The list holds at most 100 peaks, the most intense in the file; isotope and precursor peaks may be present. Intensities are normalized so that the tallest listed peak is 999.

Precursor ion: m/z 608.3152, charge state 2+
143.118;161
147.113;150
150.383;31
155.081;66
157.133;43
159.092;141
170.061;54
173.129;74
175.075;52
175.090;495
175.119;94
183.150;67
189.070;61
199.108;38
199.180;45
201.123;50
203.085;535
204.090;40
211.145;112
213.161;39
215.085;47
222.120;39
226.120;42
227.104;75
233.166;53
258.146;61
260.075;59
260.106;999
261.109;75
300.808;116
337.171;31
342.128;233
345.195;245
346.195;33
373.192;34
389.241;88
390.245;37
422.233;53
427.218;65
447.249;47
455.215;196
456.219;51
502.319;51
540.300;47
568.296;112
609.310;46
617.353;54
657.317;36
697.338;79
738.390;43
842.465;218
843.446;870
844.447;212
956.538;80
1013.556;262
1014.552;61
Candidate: AMGLPEDLIQ(+0.98)K
ID confidence: 98%
Formula: C53H90N12O18S
Theoretical neutral mass: 1214.6217 Da
Precursor error: -4.8 ppm
Matched intensity: 75%
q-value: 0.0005
From protein: Fatty acid-binding protein, liver (Fabp1, P02692)
Residues: 21-31
Protein's organism: Rattus norvegicus
Precursor neutral mass: 1214.616 Da
Interpreted peaks: 147.113: y1 +K; 389.241: y3 +IQ(+0.98); 502.319: y4 +L; 617.353: y5 +D; 843.446: y7 +PE; 422.233: y7++; 956.538: y8 +L; 1013.556: y9 +G; 203.085: b2 +AM; 260.106: b3 +G; 373.192: b4 +L; 258.146: y2-H2O; 175.090: a2; 345.195: a4; 183.150: internal-LP-CO; 189.070: internal-MG; 199.108: internal-PE-CO; 211.145: internal-LP; 227.104: internal-PE; 342.128: internal-PED; 455.215: internal-LPED; 568.296: internal-PEDLI; 697.338: internal-PEDLIQ(+0.98); 204.090: b2 isotope; 261.109: b3 isotope; 390.245: y3 isotope; 456.219: internal-LPED isotope; 844.447: y7 isotope; 1014.552: y9 isotope

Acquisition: The sample is from Rattus norvegicus. Sample details: strain: Sprague-Dawley; material: liver; treatment: disulfiram; dose: 100 mg/kg body weight; medium: standard diet; time: 12 weeks. Cleavage enzyme: trypsin. Instrument used: Q Exactive. Fragmentation used: HCD.